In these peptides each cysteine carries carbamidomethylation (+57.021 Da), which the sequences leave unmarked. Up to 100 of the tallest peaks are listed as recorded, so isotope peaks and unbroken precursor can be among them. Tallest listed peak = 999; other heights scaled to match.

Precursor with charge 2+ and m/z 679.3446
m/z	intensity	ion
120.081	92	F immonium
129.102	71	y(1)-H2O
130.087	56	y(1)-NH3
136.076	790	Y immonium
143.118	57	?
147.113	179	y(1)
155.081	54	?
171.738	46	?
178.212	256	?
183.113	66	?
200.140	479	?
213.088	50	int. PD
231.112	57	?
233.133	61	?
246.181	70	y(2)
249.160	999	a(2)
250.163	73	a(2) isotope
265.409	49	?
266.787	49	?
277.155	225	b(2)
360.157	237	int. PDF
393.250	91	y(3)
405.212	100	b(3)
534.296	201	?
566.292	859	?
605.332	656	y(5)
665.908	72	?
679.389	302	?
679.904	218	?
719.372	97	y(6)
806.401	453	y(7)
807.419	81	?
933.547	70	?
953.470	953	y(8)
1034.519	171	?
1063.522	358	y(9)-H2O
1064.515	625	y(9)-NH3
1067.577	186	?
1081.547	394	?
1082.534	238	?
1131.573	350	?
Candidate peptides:
1. YIQFSNPDFVK (0.99)
Calculated monoisotopic mass: 1356.6714 Da; Matched intensity: 59%; Backbone bonds with an ion: 8 of 10; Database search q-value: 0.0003; Organism: Trichoplusia ni; Order not shown by the fragments: Y1-I2, P7-D8

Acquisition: Species listed for the study: Spodoptera frugiperda and Trichoplusia ni. Proteins were digested with trypsin. Fragment m/z values are singly charged equivalents where a charge could be assigned, and as recorded otherwise.